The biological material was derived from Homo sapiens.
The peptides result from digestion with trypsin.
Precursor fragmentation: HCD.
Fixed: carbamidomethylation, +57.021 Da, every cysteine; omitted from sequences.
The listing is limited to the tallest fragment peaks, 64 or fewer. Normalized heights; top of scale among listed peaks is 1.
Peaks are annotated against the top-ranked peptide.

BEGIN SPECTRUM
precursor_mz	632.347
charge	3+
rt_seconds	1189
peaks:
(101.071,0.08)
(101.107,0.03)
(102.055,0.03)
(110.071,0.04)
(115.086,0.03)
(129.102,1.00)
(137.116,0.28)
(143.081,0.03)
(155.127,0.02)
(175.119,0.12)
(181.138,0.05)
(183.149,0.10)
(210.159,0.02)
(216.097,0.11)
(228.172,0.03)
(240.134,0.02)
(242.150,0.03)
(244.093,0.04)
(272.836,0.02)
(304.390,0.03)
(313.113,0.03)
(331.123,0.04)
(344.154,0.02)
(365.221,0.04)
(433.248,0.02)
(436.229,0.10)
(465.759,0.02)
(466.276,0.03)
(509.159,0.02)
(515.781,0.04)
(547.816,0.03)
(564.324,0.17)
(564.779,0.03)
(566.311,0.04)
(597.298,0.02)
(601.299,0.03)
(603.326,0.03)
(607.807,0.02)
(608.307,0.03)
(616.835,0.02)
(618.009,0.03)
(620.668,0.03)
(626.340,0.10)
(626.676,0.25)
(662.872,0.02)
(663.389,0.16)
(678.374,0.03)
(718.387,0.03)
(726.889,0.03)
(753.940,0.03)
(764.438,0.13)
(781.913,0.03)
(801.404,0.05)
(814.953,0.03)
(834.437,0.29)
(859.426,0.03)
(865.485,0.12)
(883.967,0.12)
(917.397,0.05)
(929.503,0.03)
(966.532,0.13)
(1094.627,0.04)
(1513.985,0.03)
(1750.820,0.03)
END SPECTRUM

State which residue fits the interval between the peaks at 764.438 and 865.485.
The match is threonine (T): gap 101.047, residue mass 101.048.

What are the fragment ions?
mz,ion
834.437,y14^2
626.676,precursor-NH3^3
564.324,y4
663.389,y5
966.532,y8
764.438,y6
883.967,y15^2
865.485,y7
175.119,y1
216.097,int. SQ
626.340,precursor-H2O^3
436.229,y3
101.071,Q immonium
801.404,b7
1094.627,y9
566.311,b10^2
515.781,b9^2
101.107,a1
929.503,b8
781.913,y13-H2O^2
547.816,y9^2
726.889,y12^2
718.387,y12-NH3^2
608.307,b11-NH3^2
603.326,y10-H2O^2
102.055,E immonium
228.172,b2
662.872,y11^2
210.159,b2-H2O
616.835,b11^2
344.154,int. SQQ
433.248,y7^2

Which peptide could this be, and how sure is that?
KVSQQTEKTTTVKFNR (confidence 99%)

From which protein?
Programmed cell death protein 5 (PDCD5, O14737), residues 98 to 113.